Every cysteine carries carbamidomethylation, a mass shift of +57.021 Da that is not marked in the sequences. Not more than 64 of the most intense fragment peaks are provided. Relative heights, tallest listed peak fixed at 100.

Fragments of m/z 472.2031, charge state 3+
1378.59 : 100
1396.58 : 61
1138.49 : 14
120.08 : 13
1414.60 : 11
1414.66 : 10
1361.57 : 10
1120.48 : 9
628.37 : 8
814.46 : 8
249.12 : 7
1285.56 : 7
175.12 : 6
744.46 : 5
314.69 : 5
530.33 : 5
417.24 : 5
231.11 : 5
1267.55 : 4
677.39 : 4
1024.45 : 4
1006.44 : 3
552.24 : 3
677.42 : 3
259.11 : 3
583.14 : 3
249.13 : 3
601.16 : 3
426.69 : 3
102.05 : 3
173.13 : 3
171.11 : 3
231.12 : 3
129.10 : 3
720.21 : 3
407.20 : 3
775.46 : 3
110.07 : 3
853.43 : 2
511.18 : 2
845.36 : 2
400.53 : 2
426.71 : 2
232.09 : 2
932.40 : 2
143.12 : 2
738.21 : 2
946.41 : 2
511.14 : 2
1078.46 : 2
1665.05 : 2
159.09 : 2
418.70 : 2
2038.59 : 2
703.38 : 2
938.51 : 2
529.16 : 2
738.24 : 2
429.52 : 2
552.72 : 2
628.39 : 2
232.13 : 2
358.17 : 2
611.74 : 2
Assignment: EFNGDHFLLER + a calcium ion in place of two protons (+37.947 Da) (site open) - good, 90%
Organism: Pan troglodytes
Ion assignments:
102.05: a1
110.07: imm(H)
120.08: imm(F)
175.12: y1
249.12: a2
259.11: b2-18
417.24: y3
530.33: y4
583.14: b5-18
601.16: b5
611.74: b10-18(2+)
677.39: y5
720.21: b6-18
738.21: b6
814.46: y6
1006.44: y8-18
1024.45: y8
1120.48: y9-18
1138.49: y9
1267.55: y10-18
1285.56: y10
1414.60: prec

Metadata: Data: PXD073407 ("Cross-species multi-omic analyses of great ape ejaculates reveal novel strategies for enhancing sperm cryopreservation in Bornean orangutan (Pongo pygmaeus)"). The study covers Pan troglodytes and Pongo pygmaeus. Experimental condition: material: sperm cells. The digestion used trypsin. Note that the instrument was Orbitrap Fusion.